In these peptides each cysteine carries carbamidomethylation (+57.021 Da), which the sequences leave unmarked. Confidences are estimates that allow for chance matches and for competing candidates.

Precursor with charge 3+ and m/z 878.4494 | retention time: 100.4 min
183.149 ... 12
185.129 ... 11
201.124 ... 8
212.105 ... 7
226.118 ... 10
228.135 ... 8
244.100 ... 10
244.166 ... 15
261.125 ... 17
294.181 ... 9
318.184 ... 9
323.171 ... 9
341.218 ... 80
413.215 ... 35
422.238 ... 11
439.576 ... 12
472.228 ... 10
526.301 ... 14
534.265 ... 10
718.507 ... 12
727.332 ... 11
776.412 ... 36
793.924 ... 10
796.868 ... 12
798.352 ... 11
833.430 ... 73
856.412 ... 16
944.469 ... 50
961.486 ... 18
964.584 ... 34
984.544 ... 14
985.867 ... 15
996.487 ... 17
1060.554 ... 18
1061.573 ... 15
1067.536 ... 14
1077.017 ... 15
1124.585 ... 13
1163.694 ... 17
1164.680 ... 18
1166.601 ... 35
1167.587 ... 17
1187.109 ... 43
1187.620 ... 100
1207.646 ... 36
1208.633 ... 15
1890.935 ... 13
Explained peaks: y2 +FK at 294.181; y3 +Q at 422.238; y6 +PAW at 776.412; y7 +G at 833.430; y8 +Q at 961.486; y9 +V at 1060.554; y20^2 at 1187.109; b2 +LM[Oxidation] at 261.125; y8-17 at 944.469; internal GPA at 226.118; internal PQDWDR at 798.352; y20^2 iso1 at 1187.620
Sequences that fit: {"LM[Oxidation]PQDWDRVVAVFVQGPAWQFK": 0.90}
PTMs: oxidation on M2 | Elemental formula: C124H181N31O31S | Calculated mass: 2632.3260 Da | Mass error: +0.1 ppm | Intensity explained: 40% | Backbone bonds with an ion: 7 of 21 | From protein: Parafibromin (CDC73, Q6P1J9) | Position in protein: 434-455 | Taxon: Homo sapiens | Precursor neutral mass: 2632.326 Da | Order not fixed by the main ion series: L1-M2, P3-F13, P17-W19, F21-K22

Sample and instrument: The material is from Homo sapiens. Experimental condition: strain: U2OS; treatment: untreated; time: 0 h; extract: His10-SUMO-2 conjugate purification (denaturing). Protease: trypsin. Fragmentation was carried out by HCD.